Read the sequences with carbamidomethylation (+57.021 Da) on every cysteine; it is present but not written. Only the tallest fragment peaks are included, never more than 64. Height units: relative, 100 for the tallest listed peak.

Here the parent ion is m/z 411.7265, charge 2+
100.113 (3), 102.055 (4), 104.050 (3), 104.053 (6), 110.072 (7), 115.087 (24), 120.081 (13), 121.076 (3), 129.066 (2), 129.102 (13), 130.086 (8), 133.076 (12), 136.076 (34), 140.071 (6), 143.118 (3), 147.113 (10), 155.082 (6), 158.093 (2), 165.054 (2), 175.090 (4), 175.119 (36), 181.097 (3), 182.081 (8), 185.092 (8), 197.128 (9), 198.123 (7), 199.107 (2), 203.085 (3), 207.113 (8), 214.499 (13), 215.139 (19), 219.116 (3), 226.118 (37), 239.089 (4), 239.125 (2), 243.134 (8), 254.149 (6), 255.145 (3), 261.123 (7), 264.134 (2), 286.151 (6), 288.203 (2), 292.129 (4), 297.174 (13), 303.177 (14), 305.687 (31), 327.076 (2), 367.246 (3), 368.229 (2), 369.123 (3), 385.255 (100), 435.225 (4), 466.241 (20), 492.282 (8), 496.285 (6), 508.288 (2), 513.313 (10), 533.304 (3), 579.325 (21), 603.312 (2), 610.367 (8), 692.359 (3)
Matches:
* [Gln->pyro-Glu]-QTPQPLR | confident
Chemical formula: C36H59N11O11
Calculated monoisotopic mass: 821.4396 Da
Share of listed intensity explained: 36%
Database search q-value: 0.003
Protein: Rho GTPase-activating protein 21 (Arhgap21, Q6DFV3)
Species: Mus musculus
Order taken from the database: Q1-T2
Peak labels: {"158.09": "y1-NH3", "175.12": "y1", "185.09": "a2", "288.20": "y2", "292.13": "b3-H2O", "297.17": "y5-NH3 2+", "305.69": "y5 2+", "367.25": "y3-H2O", "368.23": "y3-NH3", "385.26": "y3", "496.29": "y4-NH3", "513.31": "y4", "610.37": "y5"}

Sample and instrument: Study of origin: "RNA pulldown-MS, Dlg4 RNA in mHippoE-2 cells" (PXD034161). This sample is of Mus musculus origin. Conditions of this sample: strain: mHippoE-2; material: hippocampal cell line lysate; extract: RNA pulldown, streptavidin-agarose, biotin elution. Proteins were subjected to digestion with trypsin. What were the spectra measured on? Q Exactive HF.